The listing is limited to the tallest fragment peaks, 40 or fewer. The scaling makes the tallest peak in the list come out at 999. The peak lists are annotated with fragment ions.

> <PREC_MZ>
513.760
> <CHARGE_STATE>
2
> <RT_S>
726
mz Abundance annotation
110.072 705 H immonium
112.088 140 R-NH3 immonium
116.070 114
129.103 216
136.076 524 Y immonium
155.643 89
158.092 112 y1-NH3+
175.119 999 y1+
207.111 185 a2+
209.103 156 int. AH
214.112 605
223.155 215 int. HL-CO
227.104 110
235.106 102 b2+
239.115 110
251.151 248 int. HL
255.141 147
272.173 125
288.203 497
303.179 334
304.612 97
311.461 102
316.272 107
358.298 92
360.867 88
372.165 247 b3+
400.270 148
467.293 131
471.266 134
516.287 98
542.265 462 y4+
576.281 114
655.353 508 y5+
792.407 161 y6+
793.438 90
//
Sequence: YAHLHTER
ID confidence: 0.99
Mods: none; Chemical formula: C45H67N15O13; Monoisotopic mass: 1025.5043 Da; Explained intensity: 57%; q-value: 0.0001; Measured neutral mass: 1025.505 Da; Residues whose order the peaks leave open: Y1-A2, H5-E7

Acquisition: Sample organism: Mycobacterium tuberculosis. Sample conditions: material: cells; medium: Middlebrook 7H9 with OADC; extract: whole-cell lysate, in-gel trypsin digest. Protease for the digest: trypsin. Spectra from Q Exactive.